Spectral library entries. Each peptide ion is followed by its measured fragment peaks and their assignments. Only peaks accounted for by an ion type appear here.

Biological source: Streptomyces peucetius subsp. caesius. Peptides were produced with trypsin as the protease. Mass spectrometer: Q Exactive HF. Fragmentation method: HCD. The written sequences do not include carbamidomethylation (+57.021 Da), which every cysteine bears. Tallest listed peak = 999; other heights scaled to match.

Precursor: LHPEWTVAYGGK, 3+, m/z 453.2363
102.056 236 imm. E
110.072 875 imm. H
129.102 999 y_1-H2O
130.086 326 y_1-NH3
136.076 918 imm. Y
147.113 405 y_1
159.092 454 imm. W
186.124 156 y_2-H2O
204.135 350 y_2
251.150 692 b_2
261.156 842 y_3
413.181 158 internal PEW
424.217 415 y_4
495.256 652 y_5
594.323 231 y_6
746.366 198 b_6-H2O
ID confidence: confident

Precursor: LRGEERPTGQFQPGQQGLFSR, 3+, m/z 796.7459
175.119 430 y_1
245.124 109 y_2-NH3
253.166 436 b_2-NH3
262.151 87 y_2
270.193 217 b_2
283.141 455 internal QPG
371.205 154 b_6^2+
392.194 120 y_3-NH3
409.219 84 y_3
428.266 74 a_4
456.257 298 b_4
495.262 328 y_9^2+
498.766 75 b_9^2+
554.285 140 b_10-NH3^2+
579.327 163 y_5
585.298 173 b_5
636.325 110 b_11^2+
700.360 356 b_12^2+
707.387 174 y_6
724.373 137 b_6-NH3
790.739 224 precursor-H2O^3+
841.425 117 b_15^2+
892.458 137 y_8
902.463 107 y_16^2+
933.969 133 b_17^2+
966.990 259 y_17^2+
972.497 99 y_9-NH3
989.516 999 y_9
1060.021 337 y_19^2+
1107.559 164 b_20^2+
1117.568 130 y_10
1382.686 193 b_12-NH3
1647.821 155 y_15
ID confidence: confident